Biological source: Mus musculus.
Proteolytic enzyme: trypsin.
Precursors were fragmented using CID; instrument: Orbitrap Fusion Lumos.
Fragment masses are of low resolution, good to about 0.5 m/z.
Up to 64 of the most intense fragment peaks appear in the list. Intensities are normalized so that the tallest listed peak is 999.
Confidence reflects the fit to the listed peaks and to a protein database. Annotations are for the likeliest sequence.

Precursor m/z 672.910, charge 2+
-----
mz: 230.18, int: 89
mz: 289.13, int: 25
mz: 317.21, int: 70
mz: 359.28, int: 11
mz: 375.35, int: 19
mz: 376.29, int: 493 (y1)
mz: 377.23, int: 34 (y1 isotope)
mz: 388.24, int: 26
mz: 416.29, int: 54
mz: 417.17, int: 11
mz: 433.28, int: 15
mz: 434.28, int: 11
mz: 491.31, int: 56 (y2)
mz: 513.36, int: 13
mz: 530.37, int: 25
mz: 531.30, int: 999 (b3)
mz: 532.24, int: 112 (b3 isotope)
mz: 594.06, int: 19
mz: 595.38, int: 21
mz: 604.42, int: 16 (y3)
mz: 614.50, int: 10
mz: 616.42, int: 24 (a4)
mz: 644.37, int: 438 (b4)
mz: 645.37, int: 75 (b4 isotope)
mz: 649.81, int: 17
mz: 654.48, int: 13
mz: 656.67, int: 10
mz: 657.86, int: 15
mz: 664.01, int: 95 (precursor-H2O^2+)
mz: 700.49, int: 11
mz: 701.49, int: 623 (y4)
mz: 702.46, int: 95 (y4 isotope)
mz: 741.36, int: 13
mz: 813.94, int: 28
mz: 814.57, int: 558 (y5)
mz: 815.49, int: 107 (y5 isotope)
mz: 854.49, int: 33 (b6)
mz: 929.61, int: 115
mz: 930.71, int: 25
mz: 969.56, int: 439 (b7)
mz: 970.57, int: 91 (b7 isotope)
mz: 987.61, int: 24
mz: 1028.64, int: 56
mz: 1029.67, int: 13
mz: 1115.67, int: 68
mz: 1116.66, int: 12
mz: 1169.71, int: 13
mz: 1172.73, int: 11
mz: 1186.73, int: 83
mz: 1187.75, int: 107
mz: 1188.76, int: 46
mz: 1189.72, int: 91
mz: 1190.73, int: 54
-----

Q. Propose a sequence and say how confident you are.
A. [+229.1629]-TAELPLDK[+229.1629] [98%]

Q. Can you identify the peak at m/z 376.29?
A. m/z 376.29 = y1; the last residue (K), charge 1+.

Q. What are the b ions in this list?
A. b3, b4, b6 and b7.

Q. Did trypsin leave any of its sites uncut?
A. Missed cleavages: none.

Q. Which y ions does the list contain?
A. y1, y2, y3, y4 and y5.